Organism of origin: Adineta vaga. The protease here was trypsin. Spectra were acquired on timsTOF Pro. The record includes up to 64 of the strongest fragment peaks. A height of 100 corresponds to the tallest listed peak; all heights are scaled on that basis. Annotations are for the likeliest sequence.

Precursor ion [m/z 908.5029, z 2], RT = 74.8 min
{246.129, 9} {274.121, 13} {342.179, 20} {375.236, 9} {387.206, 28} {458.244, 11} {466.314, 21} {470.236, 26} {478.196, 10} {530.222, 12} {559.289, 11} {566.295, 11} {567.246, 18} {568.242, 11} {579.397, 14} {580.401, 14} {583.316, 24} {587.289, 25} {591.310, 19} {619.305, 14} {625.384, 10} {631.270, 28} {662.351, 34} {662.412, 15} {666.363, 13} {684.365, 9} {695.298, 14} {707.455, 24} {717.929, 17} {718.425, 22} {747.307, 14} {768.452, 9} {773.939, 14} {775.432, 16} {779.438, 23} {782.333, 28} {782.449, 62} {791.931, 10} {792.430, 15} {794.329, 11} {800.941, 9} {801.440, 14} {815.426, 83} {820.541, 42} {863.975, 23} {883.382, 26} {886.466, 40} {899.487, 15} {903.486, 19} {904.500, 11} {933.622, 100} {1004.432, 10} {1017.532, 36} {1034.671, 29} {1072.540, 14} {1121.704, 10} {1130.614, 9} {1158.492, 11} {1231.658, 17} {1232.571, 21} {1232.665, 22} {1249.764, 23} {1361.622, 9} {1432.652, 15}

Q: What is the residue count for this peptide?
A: 16 residues long.

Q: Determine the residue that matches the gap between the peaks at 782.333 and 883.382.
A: A difference of 101.049 is observed; it matches threonine (T), residue mass 101.048.

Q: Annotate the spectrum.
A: 567.246: y5, 695.298: y6, 782.333: y7, 883.382: y8, 466.314: b4, 579.397: b5, 707.455: b6, 820.541: b7, 933.622: b8, 1034.671: b9, 1121.704: b10, 1249.764: b11, 625.384: b11++, 717.929: b13++, 782.449: b14++, 863.975: b15++, 773.939: b14-NH3++, 899.487: precursor-H2O++, 478.196: int(GQEY), 718.425: b13++ iso1

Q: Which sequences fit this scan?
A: RPLVLQLITSQGQEYA (99%)

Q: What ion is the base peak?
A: m/z 933.622 is due to b8, that is, the first 8 residues (RPLVLQLI), charge 1+.

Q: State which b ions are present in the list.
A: b4, b5, b6, b7, b8, b9, b10, b11, b13, b14 and b15.

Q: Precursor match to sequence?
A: +1.2 ppm, based on a calculated m/z of 908.5018.